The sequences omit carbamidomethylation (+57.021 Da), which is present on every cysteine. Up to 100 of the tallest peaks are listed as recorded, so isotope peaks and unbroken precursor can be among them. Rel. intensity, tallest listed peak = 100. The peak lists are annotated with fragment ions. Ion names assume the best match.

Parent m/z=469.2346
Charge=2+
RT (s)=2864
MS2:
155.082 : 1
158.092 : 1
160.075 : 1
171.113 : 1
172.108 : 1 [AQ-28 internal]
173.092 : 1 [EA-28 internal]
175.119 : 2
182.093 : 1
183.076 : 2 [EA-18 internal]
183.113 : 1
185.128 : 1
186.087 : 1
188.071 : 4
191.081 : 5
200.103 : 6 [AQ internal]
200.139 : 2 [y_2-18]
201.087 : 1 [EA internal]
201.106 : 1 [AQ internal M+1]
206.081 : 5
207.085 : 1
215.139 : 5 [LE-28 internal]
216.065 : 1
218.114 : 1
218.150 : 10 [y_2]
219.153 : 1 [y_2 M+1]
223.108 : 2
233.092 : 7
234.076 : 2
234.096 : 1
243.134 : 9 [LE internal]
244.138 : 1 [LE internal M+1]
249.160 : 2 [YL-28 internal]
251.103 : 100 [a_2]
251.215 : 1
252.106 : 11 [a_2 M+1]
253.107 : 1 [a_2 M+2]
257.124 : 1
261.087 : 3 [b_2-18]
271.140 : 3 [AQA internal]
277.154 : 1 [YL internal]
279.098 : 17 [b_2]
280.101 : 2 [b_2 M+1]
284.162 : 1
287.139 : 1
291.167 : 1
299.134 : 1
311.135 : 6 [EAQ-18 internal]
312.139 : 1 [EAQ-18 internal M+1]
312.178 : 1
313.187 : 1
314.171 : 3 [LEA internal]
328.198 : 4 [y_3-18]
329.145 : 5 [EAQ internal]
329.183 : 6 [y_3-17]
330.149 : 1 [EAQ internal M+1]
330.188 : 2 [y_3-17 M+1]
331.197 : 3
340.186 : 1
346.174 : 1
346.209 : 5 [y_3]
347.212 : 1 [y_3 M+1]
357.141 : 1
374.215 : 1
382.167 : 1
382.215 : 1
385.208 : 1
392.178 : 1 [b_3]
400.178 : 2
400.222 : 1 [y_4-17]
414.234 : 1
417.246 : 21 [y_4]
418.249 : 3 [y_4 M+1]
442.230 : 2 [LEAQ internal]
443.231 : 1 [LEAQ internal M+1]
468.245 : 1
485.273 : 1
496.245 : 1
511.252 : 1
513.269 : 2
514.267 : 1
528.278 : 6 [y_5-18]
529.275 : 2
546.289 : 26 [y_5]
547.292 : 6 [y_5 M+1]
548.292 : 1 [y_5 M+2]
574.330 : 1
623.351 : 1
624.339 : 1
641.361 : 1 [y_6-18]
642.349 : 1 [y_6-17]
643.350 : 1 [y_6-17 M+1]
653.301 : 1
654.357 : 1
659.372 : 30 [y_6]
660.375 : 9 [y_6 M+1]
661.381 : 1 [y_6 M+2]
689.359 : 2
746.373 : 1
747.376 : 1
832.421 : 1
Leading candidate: DYLEAQAK (0.99)
Modified residues: none; Elemental formula: C41H64N10O15; Calculated mass: 936.4553 Da; Precursor error: -0.7 ppm; Intensity explained: 83%; Protein match: Transcription termination/antitermination protein NusA (nusA, Q5LWL2); Position in protein: 419-426; Protein's organism: Ruegeria pomeroyi; Order not fixed by the main ion series: D1-Y2, A7-K8

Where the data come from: Organisms in this study: Alteromonas macleodii and Ruegeria pomeroyi DSS-3. Sample conditions: strain: DSS-3; material: cells; medium: acetate. Digestion enzyme: trypsin. MS used: Orbitrap Fusion.